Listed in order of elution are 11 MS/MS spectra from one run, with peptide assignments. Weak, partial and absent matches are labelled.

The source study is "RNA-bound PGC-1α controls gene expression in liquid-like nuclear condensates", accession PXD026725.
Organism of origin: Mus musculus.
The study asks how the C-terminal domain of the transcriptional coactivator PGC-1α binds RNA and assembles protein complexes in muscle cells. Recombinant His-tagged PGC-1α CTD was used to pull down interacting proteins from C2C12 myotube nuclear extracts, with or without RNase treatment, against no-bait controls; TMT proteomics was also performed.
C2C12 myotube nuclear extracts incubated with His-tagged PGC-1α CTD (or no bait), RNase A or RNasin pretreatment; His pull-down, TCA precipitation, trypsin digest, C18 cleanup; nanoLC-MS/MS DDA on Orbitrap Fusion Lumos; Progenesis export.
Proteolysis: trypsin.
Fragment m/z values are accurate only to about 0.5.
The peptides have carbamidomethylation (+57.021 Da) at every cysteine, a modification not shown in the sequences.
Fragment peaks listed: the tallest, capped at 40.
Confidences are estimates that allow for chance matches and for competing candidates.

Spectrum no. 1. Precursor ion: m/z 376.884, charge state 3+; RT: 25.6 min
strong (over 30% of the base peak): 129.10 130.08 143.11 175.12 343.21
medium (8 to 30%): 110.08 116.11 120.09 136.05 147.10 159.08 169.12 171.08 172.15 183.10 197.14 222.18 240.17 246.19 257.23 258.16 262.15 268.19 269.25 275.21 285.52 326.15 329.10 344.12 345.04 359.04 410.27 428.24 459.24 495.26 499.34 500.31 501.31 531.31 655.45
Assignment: GIKEAVSTPAR
Conf.: 99%
Cleavages seen: 7 of 10
Measured neutral mass: 1127.630 Da
Order not fixed by the main ion series: G1-I2, K3-E4, S7-T8
Fragment matches:
y1	175.12
y2	246.19
y3	343.21
y3²⁺	172.15
y5	531.31
b2	171.08
b4	428.24
b5	499.34
b4-H2O	410.27
a2	143.11

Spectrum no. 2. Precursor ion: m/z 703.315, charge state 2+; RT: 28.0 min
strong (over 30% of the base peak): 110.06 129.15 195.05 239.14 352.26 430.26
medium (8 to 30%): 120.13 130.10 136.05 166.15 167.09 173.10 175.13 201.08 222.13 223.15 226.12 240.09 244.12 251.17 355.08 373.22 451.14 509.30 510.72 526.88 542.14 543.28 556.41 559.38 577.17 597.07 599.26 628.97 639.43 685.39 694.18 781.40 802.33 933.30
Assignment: THLGEQDEKDFS
Conf.: 90%
Cleavages seen: 3 of 11
Measured neutral mass: 1404.615 Da
Order not fixed by the main ion series: T1-H2, G4-D7, E8-S12
Fragment matches:
b2	239.14
b3	352.26
b7	781.40
precursor-H2O²⁺	694.18
imm H	110.06
imm F	120.13

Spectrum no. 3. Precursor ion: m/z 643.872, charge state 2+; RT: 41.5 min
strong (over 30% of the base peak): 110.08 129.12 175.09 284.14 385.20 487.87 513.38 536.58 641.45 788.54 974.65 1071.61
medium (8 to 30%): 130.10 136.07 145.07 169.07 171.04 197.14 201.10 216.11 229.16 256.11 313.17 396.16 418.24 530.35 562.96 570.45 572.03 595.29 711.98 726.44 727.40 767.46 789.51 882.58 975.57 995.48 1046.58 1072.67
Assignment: SGAPWFKKPLR
Conf.: 99%
Cleavages seen: 8 of 10
Measured neutral mass: 1285.729 Da
Order not fixed by the main ion series: S1-G2, P9-L10
Fragment matches:
y1	175.09
y3	385.20
y4	513.38
y5	641.45
y6	788.54
y7	974.65
y7²⁺	487.87
y8	1071.61
y8²⁺	536.58
y9²⁺	572.03
b2	145.07
b3	216.11
b4	313.17
y6 13C	789.51
y7 13C	975.57

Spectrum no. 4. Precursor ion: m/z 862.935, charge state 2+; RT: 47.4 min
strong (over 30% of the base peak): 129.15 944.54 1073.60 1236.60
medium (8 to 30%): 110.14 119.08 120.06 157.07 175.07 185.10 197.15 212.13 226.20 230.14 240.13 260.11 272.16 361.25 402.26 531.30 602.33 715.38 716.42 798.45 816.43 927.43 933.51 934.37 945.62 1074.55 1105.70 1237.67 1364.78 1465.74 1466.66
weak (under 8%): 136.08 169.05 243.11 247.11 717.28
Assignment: MKTQYEQTLAELNR
Conf.: 99%
Cleavages seen: 11 of 13
Measured neutral mass: 1723.855 Da
Order not fixed by the main ion series: M1-K2, L12-N13
Fragment matches:
y1	175.07
y3	402.26
y4	531.30
y5	602.33
y6	715.38
y7	816.43
y8	944.54
y9	1073.60
y10	1236.60
y11	1364.78
y12	1465.74
b2	260.11
b3	361.25
y1-H2O	157.07
y2-NH3	272.16
y7-H2O	798.45
y8-NH3	927.43
b2-NH3	243.11
imm Y	136.08
y6 13C	716.42
y8 13C	945.62
y9 13C	1074.55
y10 13C	1237.67
y12 13C	1466.66

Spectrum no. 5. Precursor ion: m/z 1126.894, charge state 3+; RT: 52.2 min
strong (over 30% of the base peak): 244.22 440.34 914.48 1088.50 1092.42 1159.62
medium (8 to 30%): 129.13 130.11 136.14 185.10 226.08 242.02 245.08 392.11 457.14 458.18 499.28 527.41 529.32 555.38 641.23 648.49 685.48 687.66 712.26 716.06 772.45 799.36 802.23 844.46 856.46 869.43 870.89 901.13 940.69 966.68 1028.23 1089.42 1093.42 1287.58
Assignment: INKTSSASTSDPAGPSYAAATLQASSAASSASPVPK
Conf.: 90%
Cleavages seen: 11 of 35
Measured neutral mass: 3377.660 Da
Order not fixed by the main ion series: I1-T4, S5-D11, P12-L22, S30-A31, P33-V34, P35-K36
Fragment matches:
y2	244.22
y4	440.34
y5	527.41
y7	685.48
y8	772.45
y10	914.48
y12	1088.50
y13	1159.62
y14	1287.58
b4	457.14
b11	1092.42
y1-H2O	129.13
y2-H2O	226.08
imm Y	136.14
y12 13C	1089.42
b11 13C	1093.42

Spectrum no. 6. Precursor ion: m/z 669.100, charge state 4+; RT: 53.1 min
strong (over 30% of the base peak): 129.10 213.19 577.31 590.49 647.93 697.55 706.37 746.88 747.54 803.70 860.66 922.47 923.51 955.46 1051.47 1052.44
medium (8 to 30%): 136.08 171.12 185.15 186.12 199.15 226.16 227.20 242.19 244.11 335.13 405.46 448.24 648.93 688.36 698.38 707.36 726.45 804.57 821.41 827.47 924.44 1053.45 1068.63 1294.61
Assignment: IKAVEGQTQLLVVDKETDEELCR
Conf.: 99%
Cleavages seen: 16 of 22
Measured neutral mass: 2672.371 Da
Order not fixed by the main ion series: I1-K2, A3-Q7, C22-R23
Fragment matches:
y2	335.13
y3	448.24
y4	577.31
y5	706.37
y6	821.41
y7	922.47
y8	1051.47
y9²⁺	590.49
y10	1294.61
y10²⁺	647.93
y11²⁺	697.55
y12²⁺	746.88
y13²⁺	803.70
b2	242.19
b7	726.45
b8	827.47
b9	955.46
b10	1068.63
b8-H2O²⁺	405.46
y5-H2O or y11-H2O²⁺	688.36
y5 13C	707.36
y7 13C	923.51
y8 13C	1052.44

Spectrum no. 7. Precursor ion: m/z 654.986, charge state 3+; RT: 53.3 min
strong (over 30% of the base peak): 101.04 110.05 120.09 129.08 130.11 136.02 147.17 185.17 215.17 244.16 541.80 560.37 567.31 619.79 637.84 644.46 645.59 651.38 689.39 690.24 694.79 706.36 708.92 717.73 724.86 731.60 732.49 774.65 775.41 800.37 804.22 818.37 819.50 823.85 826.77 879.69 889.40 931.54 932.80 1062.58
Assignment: TSQVLEQDMLEEADRAK
Conf.: 99%
Cleavages seen: 8 of 16
Measured neutral mass: 1961.936 Da
Order not fixed by the main ion series: T1-Q3, E6-D8, M9-L10, A13-A16
Fragment matches:
y1	147.17
y5	560.37
y6	689.39
y7	818.37
y9	1062.58
y12²⁺	717.73
y13²⁺	774.65
y14²⁺	823.85
b11²⁺	637.84
y1-H2O	129.08
y8 or y16²⁺	931.54
y6 13C	690.24
y7 13C	819.50

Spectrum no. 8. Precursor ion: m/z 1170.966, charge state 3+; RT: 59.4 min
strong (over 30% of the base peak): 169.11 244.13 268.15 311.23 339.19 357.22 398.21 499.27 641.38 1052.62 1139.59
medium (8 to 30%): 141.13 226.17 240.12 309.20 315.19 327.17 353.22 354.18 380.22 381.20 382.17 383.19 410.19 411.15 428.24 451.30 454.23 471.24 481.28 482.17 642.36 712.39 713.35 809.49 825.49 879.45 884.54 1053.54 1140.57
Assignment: ENLAAPAVLPVSSKSPAAPAAASASLSPATAAPQTAPK
Conf.: 90%
Cleavages seen: 10 of 37
Measured neutral mass: 3509.876 Da
Order not fixed by the main ion series: E1-L3, P6-L9, P10-L26, P28-A29, T30-A31, P33-T35, A36-K38
Fragment matches:
y3	315.19
y6	641.38
y7	712.39
y9	884.54
y11	1052.62
y12	1139.59
b3	357.22
b4	428.24
b5	499.27
b9	879.45
b3-H2O	339.19
b4-H2O	410.19
b5-H2O	481.28
b5-NH3	482.17
a5	471.24
y2-H2O or b2-H2O	226.17
b2 or y2	244.13
y6 13C	642.36
y7 13C	713.35
y11 13C	1053.54
y12 13C	1140.57

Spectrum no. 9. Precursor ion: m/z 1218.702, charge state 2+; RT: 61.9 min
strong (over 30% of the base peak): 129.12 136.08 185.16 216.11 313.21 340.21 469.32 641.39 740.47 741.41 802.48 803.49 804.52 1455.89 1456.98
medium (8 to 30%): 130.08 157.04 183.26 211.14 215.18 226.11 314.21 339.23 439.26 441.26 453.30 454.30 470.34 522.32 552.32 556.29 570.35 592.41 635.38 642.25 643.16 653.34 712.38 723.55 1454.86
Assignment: EIPSKGVTAVPLEISLPLKETSK
Conf.: 60%
Measured neutral mass: 2435.389 Da
Fragment matches:
y5	592.41
y7	802.48
y13	1454.86
b3	340.21
y1-H2O	129.12
y2-H2O	216.11
b2-NH3	226.11
a2	215.18

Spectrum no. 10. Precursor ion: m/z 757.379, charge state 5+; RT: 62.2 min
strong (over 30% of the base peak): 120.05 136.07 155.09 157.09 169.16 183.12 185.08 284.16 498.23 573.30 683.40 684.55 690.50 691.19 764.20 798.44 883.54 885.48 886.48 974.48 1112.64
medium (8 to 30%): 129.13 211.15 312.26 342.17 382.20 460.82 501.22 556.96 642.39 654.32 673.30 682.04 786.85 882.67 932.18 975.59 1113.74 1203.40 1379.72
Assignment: SPVFLYEDHTGKPGPEEYPLFPGINLSDGKWHR
Conf.: 90%
Cleavages seen: 9 of 32
Measured neutral mass: 3781.859 Da
Order not fixed by the main ion series: S1-P2, F4-F21, P22-I24, N25-L26, G29-K30, H32-R33
Fragment matches:
y2	312.26
y3	498.23
y5	683.40
y5²⁺	342.17
y6	798.44
y7	885.48
y9	1112.64
y9²⁺	556.96
y12	1379.72
y12²⁺	690.50
b2	185.08
b3	284.16
a2 or y1-H2O	157.09
imm F	120.05
imm Y	136.07
y5 13C	684.55
y7 13C	886.48
y9 13C	1113.74

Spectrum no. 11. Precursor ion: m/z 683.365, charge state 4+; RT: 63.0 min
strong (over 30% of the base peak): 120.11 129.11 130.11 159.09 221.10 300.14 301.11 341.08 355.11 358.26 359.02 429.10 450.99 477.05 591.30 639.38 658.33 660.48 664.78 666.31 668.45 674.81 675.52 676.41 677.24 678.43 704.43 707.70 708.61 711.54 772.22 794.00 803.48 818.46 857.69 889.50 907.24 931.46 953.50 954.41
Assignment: QAFPFLITVGNQGEVVVKPNRECK
Conf.: 90%
Cleavages seen: 7 of 23
Measured neutral mass: 2729.431 Da
Order not fixed by the main ion series: Q1-F5, I7-T8, G10-N11, Q12-V17, P19-K24
Fragment matches:
y6	803.48
y7	931.46
y13²⁺	772.22
y15²⁺	857.69
y16²⁺	907.24
b5	591.30
b6	704.43
y1-H2O	129.11
imm F	120.11